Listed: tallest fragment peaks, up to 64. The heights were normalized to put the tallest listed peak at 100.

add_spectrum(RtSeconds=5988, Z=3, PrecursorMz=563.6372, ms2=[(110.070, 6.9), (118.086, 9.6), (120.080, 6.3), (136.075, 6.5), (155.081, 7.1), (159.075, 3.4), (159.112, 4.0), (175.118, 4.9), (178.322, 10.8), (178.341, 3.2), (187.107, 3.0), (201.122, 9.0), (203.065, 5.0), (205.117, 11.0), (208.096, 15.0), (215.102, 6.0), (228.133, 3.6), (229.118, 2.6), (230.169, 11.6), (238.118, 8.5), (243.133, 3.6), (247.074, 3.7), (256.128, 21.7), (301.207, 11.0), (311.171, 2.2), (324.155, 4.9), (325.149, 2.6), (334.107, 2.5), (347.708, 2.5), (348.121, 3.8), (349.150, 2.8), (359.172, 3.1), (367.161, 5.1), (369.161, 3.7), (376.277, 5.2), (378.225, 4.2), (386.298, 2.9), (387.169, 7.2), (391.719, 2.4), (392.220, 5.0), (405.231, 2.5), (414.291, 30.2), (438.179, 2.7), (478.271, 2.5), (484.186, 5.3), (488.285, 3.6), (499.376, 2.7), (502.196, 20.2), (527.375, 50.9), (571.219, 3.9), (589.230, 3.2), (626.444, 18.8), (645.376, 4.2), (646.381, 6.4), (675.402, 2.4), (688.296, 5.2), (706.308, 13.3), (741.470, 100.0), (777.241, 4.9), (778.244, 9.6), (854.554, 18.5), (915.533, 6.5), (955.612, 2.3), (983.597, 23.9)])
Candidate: (tmt)-AILVDLEPGTMDSV
Estimated confidence: 99%
Formula: C71[13C]4H126N15[15N]O25S
Monoisotopic mass: 1687.8905 Da
Precursor mass error: -0.4 ppm
Intensity explained: 72%
Backbone bonds with an ion: 9 of 13
Peptide ends: one end was not made by the enzyme
Order not shown by the fragments: P8-D12
Annotation: 741.47 is b5; 527.38 is b3; 414.29 is b2; 983.60 is b7; 256.13 is PGT internal; 502.20 is PGTMD internal; 626.44 is b4; 854.55 is b6; 706.31 is y7; 230.17 is cleaved tag; 205.12 is y2; 301.21 is b1; 118.09 is y1; 201.12 is DL-28 internal; 238.12 is PGT-18 internal; 387.17 is PGTM internal; 155.08 is PG internal; 215.10 is VD internal; 688.30 is y7-18; 203.07 is DS internal; 348.12 is TMD internal; 247.07 is MD internal; 243.13 is LE internal; 159.08 is GT internal; 589.23 is PGTMDS internal; 187.11 is y2-18; 386.30 is a2; 499.38 is a3; 229.12 is DL internal; 334.11 is MDS internal

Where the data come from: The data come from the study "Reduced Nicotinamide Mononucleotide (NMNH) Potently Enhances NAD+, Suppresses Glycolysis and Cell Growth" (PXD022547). The biological material was derived from Homo sapiens. Sample conditions: material: cultured cells. The proteins underwent trypsin digestion. Precursors were fragmented using HCD; instrument: Orbitrap Fusion Lumos.